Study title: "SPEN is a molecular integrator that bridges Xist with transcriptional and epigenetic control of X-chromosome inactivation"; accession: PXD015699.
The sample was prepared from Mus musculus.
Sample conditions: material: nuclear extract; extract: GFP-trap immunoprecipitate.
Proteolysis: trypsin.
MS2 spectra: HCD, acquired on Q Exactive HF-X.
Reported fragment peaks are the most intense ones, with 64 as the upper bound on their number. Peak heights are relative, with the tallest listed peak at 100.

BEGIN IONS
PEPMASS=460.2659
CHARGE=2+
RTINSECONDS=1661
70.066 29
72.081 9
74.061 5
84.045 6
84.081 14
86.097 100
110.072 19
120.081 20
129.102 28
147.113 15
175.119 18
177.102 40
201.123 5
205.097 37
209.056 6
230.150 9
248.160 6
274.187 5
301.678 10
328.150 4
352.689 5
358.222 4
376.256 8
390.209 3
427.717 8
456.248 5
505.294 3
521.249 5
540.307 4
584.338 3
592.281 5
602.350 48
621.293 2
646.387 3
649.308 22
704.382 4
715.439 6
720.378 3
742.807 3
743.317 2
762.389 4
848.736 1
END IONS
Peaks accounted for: 147.113 is y1 | 376.256 is y3 | 505.294 is y4 | 602.350 is y5 | 301.678 is y5(2+) | 715.439 is y6 | 358.222 is y6(2+) | 205.097 is b2 | 129.102 is y1-H2O | 584.338 is y5-H2O | 177.102 is a2 | 230.150 is internal TK | 328.150 is internal PET | 456.248 is internal PETK | 70.066 is immonium P | 74.061 is immonium T | 84.045 is immonium E-H2O | 84.081 is immonium K-NH3 | 86.097 is immonium L/I | 120.081 is immonium F
Shortlist:
#1 GFLPETKK, probable, 95%
Error: -0.2 ppm | Share of listed intensity explained: 73% | Bond coverage: 5 of 7 | Protein: Myb-binding protein 1A (Mybbp1a, Q7TPV4) | Position in protein: 1174-1181 | Protein's organism: Mus musculus | Precursor neutral mass: 918.517 Da | Stretches of unproven order: G1-F2, T6-K7